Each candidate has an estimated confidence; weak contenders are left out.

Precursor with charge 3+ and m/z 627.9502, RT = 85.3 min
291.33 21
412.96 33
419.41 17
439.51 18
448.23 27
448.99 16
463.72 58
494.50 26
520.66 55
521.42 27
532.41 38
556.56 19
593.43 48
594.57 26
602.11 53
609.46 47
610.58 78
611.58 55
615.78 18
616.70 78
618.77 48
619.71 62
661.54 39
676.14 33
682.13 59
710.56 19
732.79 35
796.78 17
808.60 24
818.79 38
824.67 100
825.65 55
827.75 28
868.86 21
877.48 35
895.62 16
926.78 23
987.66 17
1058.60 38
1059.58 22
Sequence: VEYQC[Carbamidomethyl]QSYYELQGSK
Probability: 99%
Molecular formula: C82H120N20O29S; Monoisotopic mass: 1880.8251 Da; Error: +2.0 ppm; Explained intensity: 50%; Cleavages seen: 11 of 14; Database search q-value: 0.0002; Protein match: Complement factor H-related protein 4 (CFHR4, Q92496); Location: 236-250; Organism: Homo sapiens; Stretches of unproven order: V1-E2, Y3-Q4, G13-S14
Peaks accounted for:
291.33  y3
419.41  y4
532.41  y5
661.54  y6
824.67  y7
412.96  y7^2+
987.66  y8
494.50  y8^2+
602.11  y10^2+
682.13  y11^2+
827.75  y13^2+
808.60  b6
895.62  b7
448.23  b7^2+
1058.60  b8
676.14  b10^2+
732.79  b11^2+
796.78  b12^2+
868.86  b14^2+
439.51  b7-18^2+
825.65  y7 isotope
1059.58  b8 isotope

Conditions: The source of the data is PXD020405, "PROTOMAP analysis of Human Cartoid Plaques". The sample is from Homo sapiens. The study compares the proteome of ruptured (ulcerated) regions of human carotid atherosclerotic plaques with stable plaque tissue from the same specimens, using the PROTOMAP approach. Sample conditions: material: carotid atherosclerotic plaque tissue; clinical group: carotid atherosclerosis; method: SDS-PAGE in-gel tryptic digest, label-free LC-MS/MS; fraction: gel band 6. Protein digestion was performed with trypsin. Peptides were fragmented with CID. Low-resolution MS/MS; allow 0.5 m/z on fragment masses.